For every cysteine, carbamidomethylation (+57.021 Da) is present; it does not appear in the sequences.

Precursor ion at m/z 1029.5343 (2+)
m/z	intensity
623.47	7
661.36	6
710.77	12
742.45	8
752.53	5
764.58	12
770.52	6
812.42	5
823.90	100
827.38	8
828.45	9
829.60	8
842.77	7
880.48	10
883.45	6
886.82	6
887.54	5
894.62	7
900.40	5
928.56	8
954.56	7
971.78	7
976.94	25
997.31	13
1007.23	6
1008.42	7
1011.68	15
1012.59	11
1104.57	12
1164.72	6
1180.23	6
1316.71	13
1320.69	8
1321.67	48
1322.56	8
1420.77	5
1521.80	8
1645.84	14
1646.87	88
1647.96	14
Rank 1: ANLIPEVPSEEDLSWGR(+10)K(+8)
Confidence in the match: 0.90
Calculated mass: 2057.0548 Da | Explained intensity: 55% | Cleavages seen: 6 of 17 | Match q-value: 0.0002 | Observed mass: 2057.054 Da
Annotation: y6 at 764.58, y8 at 1008.42, y11 at 1321.67, y11(2+) at 661.36, y12 at 1420.77, y12(2+) at 710.77, y14 at 1646.87, y14(2+) at 823.90, y15(2+) at 880.48, y11 isotope at 1322.56, y14 isotope at 1647.96

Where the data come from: Sample source (organism): Staphylococcus aureus subsp. aureus str. Newman. Proteolysis: trypsin. Fragment m/z values are accurate only to about 0.5.